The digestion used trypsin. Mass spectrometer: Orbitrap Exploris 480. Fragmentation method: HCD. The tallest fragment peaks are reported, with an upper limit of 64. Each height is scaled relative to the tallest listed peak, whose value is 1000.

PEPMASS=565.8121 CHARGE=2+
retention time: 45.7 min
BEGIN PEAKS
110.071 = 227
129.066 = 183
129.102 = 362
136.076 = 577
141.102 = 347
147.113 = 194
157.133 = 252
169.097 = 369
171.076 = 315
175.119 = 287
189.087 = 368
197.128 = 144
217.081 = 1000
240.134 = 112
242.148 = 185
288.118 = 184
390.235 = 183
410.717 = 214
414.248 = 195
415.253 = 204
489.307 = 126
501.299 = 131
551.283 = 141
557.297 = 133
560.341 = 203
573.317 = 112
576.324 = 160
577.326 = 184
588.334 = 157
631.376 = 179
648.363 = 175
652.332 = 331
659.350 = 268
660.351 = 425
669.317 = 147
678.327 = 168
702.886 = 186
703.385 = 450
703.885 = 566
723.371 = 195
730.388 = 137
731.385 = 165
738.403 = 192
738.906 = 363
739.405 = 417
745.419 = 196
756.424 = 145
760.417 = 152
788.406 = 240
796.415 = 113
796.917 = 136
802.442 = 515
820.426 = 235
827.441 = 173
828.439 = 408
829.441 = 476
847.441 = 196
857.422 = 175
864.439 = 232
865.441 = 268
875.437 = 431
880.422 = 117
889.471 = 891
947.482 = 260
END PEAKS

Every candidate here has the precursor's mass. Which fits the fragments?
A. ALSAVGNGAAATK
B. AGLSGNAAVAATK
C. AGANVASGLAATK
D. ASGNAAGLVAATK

B (AGLSGNAAVAATK).

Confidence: 0.99
Interpreted peaks:
129.066 b2
129.102 y1-18
147.113 y1
242.148 b3
390.235 y4
489.307 y5
557.297 parent-17^2
560.341 y6
631.376 y7
723.371 b9-18
745.419 y8
802.442 y9
889.471 y10
Looks chimeric with: YTGRPAAASPATGLM(ox)SK [z=3] - y5 551.283, y6 652.332, b8 788.406, y8 820.426, b9 875.437